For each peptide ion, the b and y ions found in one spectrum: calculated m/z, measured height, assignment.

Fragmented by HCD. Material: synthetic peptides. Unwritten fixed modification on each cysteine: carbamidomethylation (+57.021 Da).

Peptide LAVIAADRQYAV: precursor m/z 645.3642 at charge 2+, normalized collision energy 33
118.086:70 y1,
185.128:919 b2,
189.123:140 y2,
284.197:759 b3,
352.187:10 y3,
397.281:70 b4,
468.318:30 b5,
469.775:30 b9²⁺,
551.306:10 b10²⁺,
636.346:120 y5,
751.373:140 y6,
810.483:50 b8,
822.410:460 y7,
893.448:999 y8,
938.542:160 b9,
1006.532:569 y9,
1101.605:80 b10,
1105.600:170 y10,
1172.642:40 b11,
1176.637:60 y11

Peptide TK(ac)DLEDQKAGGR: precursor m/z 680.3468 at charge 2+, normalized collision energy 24
175.119:30 y1,
232.140:30 y2,
272.160:569 b2,
289.162:250 y3,
360.199:310 y4,
387.187:519 b3,
487.257:120 y9²⁺,
488.294:130 y5,
500.271:180 b4,
544.770:270 y10²⁺,
616.353:529 y6,
629.314:120 b5,
629.823:230 y11²⁺,
731.379:340 y7,
744.341:340 b6,
860.422:360 y8,
872.400:70 b7,
973.506:350 y9,
1000.495:70 b8,
1071.532:190 b9,
1088.533:999 y10

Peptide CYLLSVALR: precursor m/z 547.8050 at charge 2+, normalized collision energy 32
175.119:140 y1,
288.203:30 y2,
324.101:629 b2,
359.240:100 y3,
437.185:460 b3,
458.309:120 y4,
545.341:729 y5,
658.425:849 y6,
771.509:999 y7,
934.572:110 y8